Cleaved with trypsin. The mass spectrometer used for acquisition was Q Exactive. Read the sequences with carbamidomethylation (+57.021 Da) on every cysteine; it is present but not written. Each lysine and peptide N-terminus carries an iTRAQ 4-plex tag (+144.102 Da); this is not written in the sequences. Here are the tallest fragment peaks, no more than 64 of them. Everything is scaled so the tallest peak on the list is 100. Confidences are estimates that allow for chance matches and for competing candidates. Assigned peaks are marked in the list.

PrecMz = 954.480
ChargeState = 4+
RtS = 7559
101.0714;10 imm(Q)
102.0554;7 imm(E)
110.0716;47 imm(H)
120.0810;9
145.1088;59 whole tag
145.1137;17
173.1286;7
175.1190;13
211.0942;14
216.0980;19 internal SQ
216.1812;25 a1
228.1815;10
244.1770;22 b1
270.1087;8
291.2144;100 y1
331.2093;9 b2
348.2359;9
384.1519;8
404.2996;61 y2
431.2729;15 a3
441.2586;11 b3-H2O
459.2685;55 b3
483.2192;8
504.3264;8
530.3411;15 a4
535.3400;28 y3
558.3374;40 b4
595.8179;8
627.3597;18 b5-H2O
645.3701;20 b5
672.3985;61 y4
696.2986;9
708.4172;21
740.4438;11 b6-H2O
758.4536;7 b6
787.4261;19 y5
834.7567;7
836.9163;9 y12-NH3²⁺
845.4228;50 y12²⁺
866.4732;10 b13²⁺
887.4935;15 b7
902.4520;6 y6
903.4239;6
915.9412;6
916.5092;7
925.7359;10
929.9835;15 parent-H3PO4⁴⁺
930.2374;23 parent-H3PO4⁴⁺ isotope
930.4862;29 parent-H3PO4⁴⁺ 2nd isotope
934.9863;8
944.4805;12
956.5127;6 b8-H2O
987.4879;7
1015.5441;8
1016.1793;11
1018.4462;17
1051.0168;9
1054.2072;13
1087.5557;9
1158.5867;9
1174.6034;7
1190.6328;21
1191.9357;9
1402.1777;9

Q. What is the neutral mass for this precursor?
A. Neutral mass: 3813.891 Da; formula: (m/z − 1.00728) × 4.

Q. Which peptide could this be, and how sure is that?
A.
#1 VSQVSLESLEKENVQS(ph)PRYLEEDDHMIK (probable, 95%)

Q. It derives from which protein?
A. Nestin (Nes, Q6P5H2), residues 879 to 906.

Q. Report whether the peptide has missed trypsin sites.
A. 2 skipped, after K11 and R18.